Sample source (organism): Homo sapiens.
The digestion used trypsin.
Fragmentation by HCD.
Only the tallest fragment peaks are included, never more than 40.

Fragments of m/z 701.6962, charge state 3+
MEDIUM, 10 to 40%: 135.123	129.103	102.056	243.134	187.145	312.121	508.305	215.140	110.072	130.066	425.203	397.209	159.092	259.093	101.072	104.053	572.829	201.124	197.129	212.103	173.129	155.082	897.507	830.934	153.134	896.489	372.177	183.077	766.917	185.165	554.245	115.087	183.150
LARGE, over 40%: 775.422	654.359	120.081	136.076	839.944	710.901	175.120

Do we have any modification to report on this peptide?
Yes, report cyclisation to pyroglutamate on the N-terminus.

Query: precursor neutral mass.
It is 2102.067 Da, since (m/z − 1.00728) × 3 gives that value.

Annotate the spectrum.
y1 at 175.120, y9²⁺ at 508.305, y10²⁺ at 572.829, y11²⁺ at 654.359, y12²⁺ at 710.901, y13²⁺ at 775.422, y14²⁺ at 839.944, y15²⁺ at 896.489, b2 at 183.077, b3 at 312.121, b4 at 425.203, b5 at 554.245, y13-NH3²⁺ at 766.917, y14-H2O²⁺ at 830.934, a2 at 155.082, a4 at 397.209, internal-SI-CO at 173.129, internal-SI at 201.124, internal-EL-CO at 215.140, internal-EL at 243.134, internal-EE at 259.093, internal-ELE at 372.177, Q immonium at 101.072, E immonium at 102.056, Y immonium at 136.076

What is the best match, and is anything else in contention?
[Gln->pyro-Glu]-QAELEEIYESSIRGVQLR
Match probability: 0.99

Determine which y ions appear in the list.
y1, y9, y10, y11, y12, y13, y14 and y15.